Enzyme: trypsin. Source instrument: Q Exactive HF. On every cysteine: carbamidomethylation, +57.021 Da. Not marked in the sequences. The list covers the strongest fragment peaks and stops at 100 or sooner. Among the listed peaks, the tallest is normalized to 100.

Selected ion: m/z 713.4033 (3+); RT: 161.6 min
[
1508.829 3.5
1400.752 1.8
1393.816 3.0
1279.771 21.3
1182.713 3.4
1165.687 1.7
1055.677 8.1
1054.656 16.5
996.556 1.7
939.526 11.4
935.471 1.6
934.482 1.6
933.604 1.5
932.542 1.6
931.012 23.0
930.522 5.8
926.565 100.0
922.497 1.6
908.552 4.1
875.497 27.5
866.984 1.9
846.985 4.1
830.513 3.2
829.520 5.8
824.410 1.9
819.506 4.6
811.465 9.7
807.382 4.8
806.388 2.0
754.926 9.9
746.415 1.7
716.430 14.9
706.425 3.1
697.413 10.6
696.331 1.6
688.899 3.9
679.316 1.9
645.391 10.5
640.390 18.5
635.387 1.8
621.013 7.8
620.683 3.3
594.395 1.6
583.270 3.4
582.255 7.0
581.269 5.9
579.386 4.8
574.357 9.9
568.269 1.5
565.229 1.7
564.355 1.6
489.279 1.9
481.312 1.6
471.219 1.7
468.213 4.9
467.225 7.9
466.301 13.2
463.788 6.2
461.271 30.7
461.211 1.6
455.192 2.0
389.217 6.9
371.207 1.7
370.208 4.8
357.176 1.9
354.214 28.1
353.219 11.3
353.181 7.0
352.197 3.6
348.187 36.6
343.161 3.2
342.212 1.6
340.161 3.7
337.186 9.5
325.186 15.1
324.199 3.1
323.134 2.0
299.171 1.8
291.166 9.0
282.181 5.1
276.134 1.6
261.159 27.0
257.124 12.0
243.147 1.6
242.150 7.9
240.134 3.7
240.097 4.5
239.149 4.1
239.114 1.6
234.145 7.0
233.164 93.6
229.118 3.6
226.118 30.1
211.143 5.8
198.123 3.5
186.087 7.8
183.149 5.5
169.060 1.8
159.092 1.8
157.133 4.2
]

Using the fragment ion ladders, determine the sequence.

Precursor m/z 713.4033, charge 3+, neutral mass 2137.188 Da.

y series | from C-terminus | start H2O + H+ (19.018):
y2 234.145: +215.127 = possibly K + S (order not shown)
y3 291.166: +57.021 = G
y4 348.187: +57.021 = G
y5 461.271: +113.084 = L/I
y6 574.357: +113.086 = L/I
y7 645.391: +71.034 = A
y8 716.430: +71.039 = A
y9 829.520: +113.090 = L/I
y10 926.565: +97.045 = P
y11 1054.656: +128.091 = K
y12 1182.713: +128.057 = Q
y13 1279.771: +97.058 = P
y14 1393.816: +114.045 = N
y15 1508.829: +115.013 = D
Delta (MH+ - last y): 629.37 = residues not identified by this step

We read the b series from the N-terminus, starting from a proton (1.007):
b2 261.159: +260.152 = possibly F + L/I (order not shown)
b3 389.217: +128.058 = Q

Between the cleavages of b 389.217 and y 1508.829, by the precursor mass: 241.16 = possibly L/I + Q (order not shown)

What the steps support is <260.152>Q<241.16>DNPQKPLAALLGG<215.127>; they leave the rest open. Each L may be isoleucine.

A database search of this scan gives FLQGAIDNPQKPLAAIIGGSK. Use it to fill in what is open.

260.152 = FL (calculated 260.152)
241.16 = GAI (calculated 241.143)
215.127 = SK (calculated 215.127)
The whole peptide comes to 2137.190 Da, against 2137.188 measured.

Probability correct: 0.99
Identified fragments: y10 926.565 | a2 233.164 | y4 348.187 | y5 461.271 | int(PQ) 226.118 | int(PQK) 354.214 | y18(2+) 875.497 | b2 261.159 | y19-NH3(2+) 931.012 | y13 1279.771 | y13(2+) 640.390 | y11 1054.656 | y8 716.430 | int(PLAAI) 466.301 | int(QGA) 257.124 | y19(2+) 939.526 | int(PLAA) 353.219 | y14(2+) 697.413 | y7 645.391 | y6 574.357 | y15(2+) 754.926 | y16(2+) 811.465 | y3 291.166 | int(LQ) 242.150 | int(QG) 186.087 | y2 234.145 | b3 389.217 | y10(2+) 463.788 | y9 829.520 | int(PL) 211.143 | y19-H2O(2+) 930.522 | int(PL-CO) 183.149 | int(PLA) 282.181 | int(PLAAII) 579.386 | int(LQGA) 370.208 | y10-H2O 908.552 | y17(2+) 846.985 | y14-NH3(2+) 688.899 | int(NPQ) 340.161 | int(ID) 229.118 | y15 1508.829 | int(PQ-CO) 198.123 | y12 1182.713 | int(IDN) 343.161 | y14 1393.816 | y18-NH3(2+) 866.984 | int(GAID) 357.176 | int(LQG) 299.171 | int(PQKPLA) 635.387 | y15-NH3(2+) 746.415 | b3-H2O 371.207 | b20(2+) 996.556 | y12-NH3 1165.687 | b2-H2O 243.147